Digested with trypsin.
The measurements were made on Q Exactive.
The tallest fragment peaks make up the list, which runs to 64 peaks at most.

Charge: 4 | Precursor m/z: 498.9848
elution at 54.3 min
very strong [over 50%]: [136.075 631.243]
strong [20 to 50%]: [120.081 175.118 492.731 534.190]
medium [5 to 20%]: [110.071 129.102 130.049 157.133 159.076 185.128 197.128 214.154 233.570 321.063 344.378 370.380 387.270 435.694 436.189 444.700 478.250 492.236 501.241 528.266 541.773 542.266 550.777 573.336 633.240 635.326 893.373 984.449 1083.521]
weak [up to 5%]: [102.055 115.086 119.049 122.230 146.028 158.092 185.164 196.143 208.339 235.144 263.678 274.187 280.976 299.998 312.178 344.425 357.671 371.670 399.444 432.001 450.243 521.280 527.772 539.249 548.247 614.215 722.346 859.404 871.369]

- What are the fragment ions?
  175.118 is y1+, 312.178 is y2+, 534.190 is y3+, 631.243 is y4+, 893.373 is y6+, 450.243 is b4+, 444.700 is b8++, 501.241 is b9++, 550.777 is b10++, 158.092 is y1-NH3+, 614.215 is y4-NH3+, 548.247 is b5-NH3+, 371.670 is b7-NH3++, 871.369 is b8-NH3+, 435.694 is b8-H2O++, 436.189 is b8-NH3++, 984.449 is b9-NH3+, 492.236 is b9-H2O++, 492.731 is b9-NH3++, 1083.521 is b10-NH3+, 541.773 is b10-H2O++, 542.266 is b10-NH3++, 214.154 is a2+, 157.133 is internal-LA-CO, 185.128 is internal-LA, 197.128 is internal-VP, 102.055 is Imm-E, 110.071 is Imm-H, 136.075 is Imm-Y

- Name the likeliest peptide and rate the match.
  QLAHDGHELVYVPC(cys)HR
Probability: 0.90

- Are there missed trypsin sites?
  It has none.

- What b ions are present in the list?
  b4, b8, b9 and b10.

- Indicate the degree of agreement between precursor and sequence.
  That is an error of +0.3 ppm, since the calculated m/z is 498.9846.